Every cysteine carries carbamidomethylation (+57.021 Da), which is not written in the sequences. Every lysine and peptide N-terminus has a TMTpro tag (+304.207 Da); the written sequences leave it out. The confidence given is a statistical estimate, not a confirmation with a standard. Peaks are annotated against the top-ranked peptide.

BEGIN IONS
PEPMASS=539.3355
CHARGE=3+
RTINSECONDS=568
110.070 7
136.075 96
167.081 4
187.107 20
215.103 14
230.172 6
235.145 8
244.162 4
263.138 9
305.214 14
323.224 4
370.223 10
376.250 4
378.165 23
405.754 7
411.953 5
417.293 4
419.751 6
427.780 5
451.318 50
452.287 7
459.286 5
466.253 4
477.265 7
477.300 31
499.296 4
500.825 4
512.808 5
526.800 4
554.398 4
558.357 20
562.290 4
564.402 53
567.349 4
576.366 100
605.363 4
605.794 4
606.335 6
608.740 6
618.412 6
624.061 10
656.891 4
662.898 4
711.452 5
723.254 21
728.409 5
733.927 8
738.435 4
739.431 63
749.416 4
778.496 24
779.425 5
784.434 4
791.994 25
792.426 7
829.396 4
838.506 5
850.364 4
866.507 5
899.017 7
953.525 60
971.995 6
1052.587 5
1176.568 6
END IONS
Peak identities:
m/z 136.08: Y immonium
m/z 187.11: internal VD-CO
m/z 215.10: internal VD
m/z 235.15: internal VY-CO
m/z 263.14: internal VY
m/z 305.21: tag ion
m/z 376.25: b1
m/z 378.17: internal YVD
m/z 451.32: y1
m/z 459.29: b2-H2O
m/z 477.30: b2
m/z 558.36: b3-H2O
m/z 564.40: y2
m/z 576.37: b3
m/z 739.43: b4
m/z 778.50: y4
m/z 838.51: b5
m/z 953.53: b6
m/z 1052.59: b7
Sequence: ATVYVDVLK, very high, 99%
Mods: only the fixed ones; Molecular formula: C63[13C]14H128N12[15N]4O20; Calculated mass: 1614.9842 Da; Mass error: +0.3 ppm; Bond coverage: 8 of 8; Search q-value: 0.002; Protein's organism: Homo sapiens; Neutral mass: 1614.985 Da; Peptide ends: one end was not made by the enzyme

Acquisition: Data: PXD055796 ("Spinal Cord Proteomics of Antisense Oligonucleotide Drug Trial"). Sampled organism(s): Homo sapiens. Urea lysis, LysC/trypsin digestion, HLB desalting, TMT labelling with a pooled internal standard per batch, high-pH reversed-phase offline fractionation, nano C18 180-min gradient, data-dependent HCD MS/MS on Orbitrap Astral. Conditions of this sample: run type: fraction series; material: spinal cord tissue; extract: high-pH reversed-phase peptide fraction; fraction: 06. Digest: trypsin. For these measurements the instrument was Orbitrap Astral and fragmentation was done by HCD.